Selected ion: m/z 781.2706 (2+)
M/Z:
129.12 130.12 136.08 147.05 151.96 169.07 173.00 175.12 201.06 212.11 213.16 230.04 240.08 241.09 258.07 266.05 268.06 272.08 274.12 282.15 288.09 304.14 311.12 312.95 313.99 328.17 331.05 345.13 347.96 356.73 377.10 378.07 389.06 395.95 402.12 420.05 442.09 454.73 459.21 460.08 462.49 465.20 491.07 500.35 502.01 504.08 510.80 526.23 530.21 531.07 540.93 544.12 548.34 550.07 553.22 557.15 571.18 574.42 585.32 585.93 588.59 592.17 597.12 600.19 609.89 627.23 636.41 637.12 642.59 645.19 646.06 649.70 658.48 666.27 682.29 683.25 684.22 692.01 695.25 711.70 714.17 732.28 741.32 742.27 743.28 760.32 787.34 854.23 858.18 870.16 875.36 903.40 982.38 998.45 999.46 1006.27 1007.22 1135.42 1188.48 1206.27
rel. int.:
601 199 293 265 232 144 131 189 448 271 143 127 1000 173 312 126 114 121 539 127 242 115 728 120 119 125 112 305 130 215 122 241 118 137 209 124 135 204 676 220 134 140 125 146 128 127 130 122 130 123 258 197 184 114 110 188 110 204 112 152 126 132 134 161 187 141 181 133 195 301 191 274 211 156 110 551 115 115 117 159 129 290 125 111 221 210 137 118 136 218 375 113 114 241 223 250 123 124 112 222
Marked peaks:
  147.05 y1+ +K
  557.15 y4+ +NS[Phospho]E
  743.28 y6+ +AD
  858.18 y7+ +D
  258.07 b2+ +EQ
  129.12 y1-H2O+
  345.13 y3-H3PO4+
  459.21 y4-H3PO4+
  645.19 y6-H3PO4+
  760.32 y7-H3PO4+
  875.36 y8-H3PO4+
  1006.27 y9-H3PO4+
  1135.42 y10-H3PO4+
  240.08 b2-H2O+
  311.12 b3-H2O+
  571.18 b5-H2O+
  1188.48 b11-H3PO4+
  230.04 a2+
  732.28 prec-H3PO4++
  460.08 y4-H3PO4+ iso1
  1007.22 y9-H3PO4+ iso1
Candidate peptides:
* EQAEMDDADNS[Phospho]EK (99%)
Modifications: phosphorylation on S11 | Calculated monoisotopic mass: 1560.5287 Da | Mass error: -1.3 ppm | Species: Mus musculus | Observed mass: 1560.527 Da | Order not fixed by the main ion series: E1-Q2, A3-D6, A8-D9, N10-E12

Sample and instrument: Derived from Mus musculus. Sample conditions: material: endothelial cells; extract: phosphopeptide enrichment, TiO2. These spectra were measured on Orbitrap Fusion Lumos. The fragment scans are low resolution (about ±0.5 m/z).